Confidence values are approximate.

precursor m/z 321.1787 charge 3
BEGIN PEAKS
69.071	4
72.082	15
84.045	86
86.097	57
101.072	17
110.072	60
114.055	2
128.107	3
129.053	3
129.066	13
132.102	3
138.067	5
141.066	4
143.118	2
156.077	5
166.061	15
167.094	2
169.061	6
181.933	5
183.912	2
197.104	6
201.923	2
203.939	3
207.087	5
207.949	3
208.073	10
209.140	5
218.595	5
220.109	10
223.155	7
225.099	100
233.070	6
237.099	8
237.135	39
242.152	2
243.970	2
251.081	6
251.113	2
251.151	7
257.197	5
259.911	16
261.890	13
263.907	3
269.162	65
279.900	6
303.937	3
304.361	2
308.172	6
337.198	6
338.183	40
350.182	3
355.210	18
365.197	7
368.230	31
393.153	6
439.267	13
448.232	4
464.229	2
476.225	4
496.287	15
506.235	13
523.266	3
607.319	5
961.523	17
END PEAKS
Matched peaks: y1 +I at 132.10 | y2 +H at 269.16 | y3 +V at 368.23 | y4 +A at 439.27 | y5 +G at 496.29 | b2 +SH at 225.10 | b3 +I at 338.18 | b5 +QG at 523.27 | y2-H2O at 251.15 | y6-NH3 at 607.32 | b2-H2O at 207.09 | b4-H2O at 448.23 | b5-NH3 at 506.24 | a2 at 197.10 | precursor at 961.52 | int. GA at 129.07 | int. VH-CO at 209.14 | int. VH at 237.14 | int. IQ at 242.15 | int. AVH at 308.17 | int. GAVH at 365.20 | imm. V at 72.08 | imm. Q-NH3 at 84.05 | imm. L/I at 86.10 | imm. Q at 101.07 | imm. H at 110.07
Best hit: SHIQGAVHI
Est. probability: 0.99
Modified residues: none
Formula: C42H68N14O12
Cleavages seen: 7 of 8
Protein match: Dual specificity protein phosphatase 10 (DUSP10, Q9Y6W6)
Position in protein: 186-194
Taxon: Homo sapiens

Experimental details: Species of origin: Homo sapiens. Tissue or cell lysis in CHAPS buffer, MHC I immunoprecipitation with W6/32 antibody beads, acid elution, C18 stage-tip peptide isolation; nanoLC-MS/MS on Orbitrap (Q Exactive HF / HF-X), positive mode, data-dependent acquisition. Digestion: none; peptides measured without protease treatment.